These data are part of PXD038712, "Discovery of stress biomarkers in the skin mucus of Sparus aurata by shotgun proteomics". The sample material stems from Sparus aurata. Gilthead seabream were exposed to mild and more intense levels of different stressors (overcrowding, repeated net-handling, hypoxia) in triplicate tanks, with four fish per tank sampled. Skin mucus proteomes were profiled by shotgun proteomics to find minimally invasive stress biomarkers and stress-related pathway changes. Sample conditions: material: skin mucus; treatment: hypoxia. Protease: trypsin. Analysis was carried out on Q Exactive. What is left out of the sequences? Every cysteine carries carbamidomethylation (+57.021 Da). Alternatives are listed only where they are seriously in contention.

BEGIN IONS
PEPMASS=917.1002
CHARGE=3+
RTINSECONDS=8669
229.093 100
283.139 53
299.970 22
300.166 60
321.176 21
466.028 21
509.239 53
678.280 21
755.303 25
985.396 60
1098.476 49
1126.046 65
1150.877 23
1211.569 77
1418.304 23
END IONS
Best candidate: GGNVGDGGGAADRVINQILTEMDGMSSK
Chance of being right: 90%
Modified residues: none | Chemical formula: C110H185N35O43S2 | Error: -0.7 ppm | Share of listed intensity explained: 57% | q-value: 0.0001 | Observed mass: 2748.279 Da | Order not fixed by the main ion series: G1-N3, V4-Q17, T20-E21, M22-D23, G24-M25, S26-K28
Fragment ions: 321.176 -> y3, 509.239 -> y5, 755.303 -> y7, 985.396 -> y9, 1098.476 -> y10, 1211.569 -> y11, 229.093 -> b3